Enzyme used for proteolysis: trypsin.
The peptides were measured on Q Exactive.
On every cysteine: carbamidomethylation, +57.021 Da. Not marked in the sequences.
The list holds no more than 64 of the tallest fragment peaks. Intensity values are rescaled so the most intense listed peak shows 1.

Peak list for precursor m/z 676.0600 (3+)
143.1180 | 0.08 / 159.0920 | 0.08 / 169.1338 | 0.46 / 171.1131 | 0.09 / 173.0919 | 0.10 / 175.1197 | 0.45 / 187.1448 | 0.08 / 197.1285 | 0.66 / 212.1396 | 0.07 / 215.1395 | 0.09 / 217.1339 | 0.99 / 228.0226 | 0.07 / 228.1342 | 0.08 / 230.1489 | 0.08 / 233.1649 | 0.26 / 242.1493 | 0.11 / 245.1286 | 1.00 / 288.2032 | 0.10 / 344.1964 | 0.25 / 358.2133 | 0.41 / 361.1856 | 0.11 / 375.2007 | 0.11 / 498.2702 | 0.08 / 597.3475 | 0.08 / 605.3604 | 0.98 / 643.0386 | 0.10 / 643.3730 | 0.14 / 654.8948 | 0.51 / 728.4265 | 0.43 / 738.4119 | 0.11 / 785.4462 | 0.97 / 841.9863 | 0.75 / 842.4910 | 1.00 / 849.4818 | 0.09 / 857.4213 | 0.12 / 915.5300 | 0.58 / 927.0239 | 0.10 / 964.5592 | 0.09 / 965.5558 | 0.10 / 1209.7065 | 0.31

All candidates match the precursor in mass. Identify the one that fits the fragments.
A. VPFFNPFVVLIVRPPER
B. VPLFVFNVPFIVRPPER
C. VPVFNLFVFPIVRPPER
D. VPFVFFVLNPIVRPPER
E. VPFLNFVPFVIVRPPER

E = VPFLNFVPFVIVRPPER. b and y ion matches: 6 for A, 7 for B, 6 for C, 6 for D and 11 for E.

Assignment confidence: high
Ion assignments: a2 169.1338, y1 175.1197, b2 197.1285, int PF-CO 217.1339, int LN 228.1342, int PF 245.1286, b3 344.1964, int PFL 358.2133, int NFV 361.1856, int FLN 375.2007, y4 498.2702, y10(2+) 605.3604, y16(3+) 643.0386, y16(3+)+i 643.3730, y11(2+) 654.8948, y12(2+) 728.4265, y13(2+) 785.4462, y14(2+) 841.9863, y14(2+)+i 842.4910, y7-NH3 849.4818, y15(2+) 915.5300, y10 1209.7065